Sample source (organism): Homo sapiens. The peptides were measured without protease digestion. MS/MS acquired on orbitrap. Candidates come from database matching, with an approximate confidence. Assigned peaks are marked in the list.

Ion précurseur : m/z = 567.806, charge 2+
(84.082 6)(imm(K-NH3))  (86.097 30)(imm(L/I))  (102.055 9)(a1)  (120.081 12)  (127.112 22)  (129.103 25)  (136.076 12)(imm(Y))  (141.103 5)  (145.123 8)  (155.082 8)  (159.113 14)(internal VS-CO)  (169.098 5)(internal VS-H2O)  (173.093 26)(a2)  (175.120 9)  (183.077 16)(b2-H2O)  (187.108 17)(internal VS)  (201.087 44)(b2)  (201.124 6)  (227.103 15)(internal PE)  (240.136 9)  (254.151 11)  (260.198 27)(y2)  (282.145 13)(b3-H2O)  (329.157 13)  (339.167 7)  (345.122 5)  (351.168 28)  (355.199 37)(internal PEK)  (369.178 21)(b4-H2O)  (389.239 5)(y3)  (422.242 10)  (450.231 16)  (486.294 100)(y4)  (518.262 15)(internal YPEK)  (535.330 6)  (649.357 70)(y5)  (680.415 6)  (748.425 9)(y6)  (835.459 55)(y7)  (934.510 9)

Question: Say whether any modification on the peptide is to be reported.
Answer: Negative.

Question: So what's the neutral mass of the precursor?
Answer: 1133.597 Da = 2 × (m/z − 1.00728).

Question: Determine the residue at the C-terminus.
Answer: That is leucine or isoleucine (L/I).

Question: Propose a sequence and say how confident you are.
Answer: EAVSVYPEKL
Chance of being right: 99%
Alternative assignments: none